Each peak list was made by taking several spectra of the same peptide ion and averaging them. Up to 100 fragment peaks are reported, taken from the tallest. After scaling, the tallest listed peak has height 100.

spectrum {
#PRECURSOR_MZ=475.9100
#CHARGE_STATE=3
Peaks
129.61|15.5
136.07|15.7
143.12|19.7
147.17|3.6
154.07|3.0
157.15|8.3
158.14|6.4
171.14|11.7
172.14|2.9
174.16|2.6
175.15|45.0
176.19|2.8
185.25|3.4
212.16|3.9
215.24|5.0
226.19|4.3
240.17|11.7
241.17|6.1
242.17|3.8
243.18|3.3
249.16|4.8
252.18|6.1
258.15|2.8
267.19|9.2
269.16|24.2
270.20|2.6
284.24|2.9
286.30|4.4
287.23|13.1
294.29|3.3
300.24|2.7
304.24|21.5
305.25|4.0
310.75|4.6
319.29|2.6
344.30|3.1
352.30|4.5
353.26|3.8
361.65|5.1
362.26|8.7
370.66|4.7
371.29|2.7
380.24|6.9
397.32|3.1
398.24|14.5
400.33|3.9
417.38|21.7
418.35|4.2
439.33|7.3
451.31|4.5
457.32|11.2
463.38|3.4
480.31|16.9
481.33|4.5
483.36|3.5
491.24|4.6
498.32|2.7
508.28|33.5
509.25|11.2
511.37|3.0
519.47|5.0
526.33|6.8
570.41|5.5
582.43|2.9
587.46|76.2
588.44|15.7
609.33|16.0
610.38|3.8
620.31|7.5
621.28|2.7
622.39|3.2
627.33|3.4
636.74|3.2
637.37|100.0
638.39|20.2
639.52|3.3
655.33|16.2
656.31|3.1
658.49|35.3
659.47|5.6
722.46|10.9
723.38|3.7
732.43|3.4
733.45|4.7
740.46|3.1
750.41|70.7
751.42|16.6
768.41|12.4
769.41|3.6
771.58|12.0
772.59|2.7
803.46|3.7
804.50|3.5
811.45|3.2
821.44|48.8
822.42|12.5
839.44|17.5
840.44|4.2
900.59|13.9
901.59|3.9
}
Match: EQMHELALGLER
P(correct): 0.99
Competing matches: -
Modified residues: none
Matched intensity: 65%
Bond coverage: 8 of 11
Peak labels: 129.61 (b2^2); 157.15 (y1-H2O); 175.15 (y1); 240.17 (b2-H2O); 258.15 (b2); 287.23 (y2-NH3); 304.24 (y2); 400.33 (y3-NH3); 417.38 (y3); 418.35 (y3 M+1); 457.32 (y4-NH3); 508.28 (b4-H2O); 526.33 (b4); 570.41 (y5-NH3); 587.46 (y5); 588.44 (y5 M+1); 637.37 (b5-H2O); 638.39 (b5-H2O M+1); 655.33 (b5); 656.31 (b5 M+1); 658.49 (y6); 659.47 (y6 M+1); 750.41 (b6-H2O); 751.42 (b6-H2O M+1); 768.41 (b6); 769.41 (b6 M+1); 771.58 (y7); 772.59 (y7 M+1); 821.44 (b7-H2O); 822.42 (b7-H2O M+1); 839.44 (b7); 840.44 (b7 M+1); 900.59 (y8); 901.59 (y8 M+1)

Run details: Biological source: Zea mays. Fragmented using HCD. The fragment scans are low resolution (about ±0.5 m/z).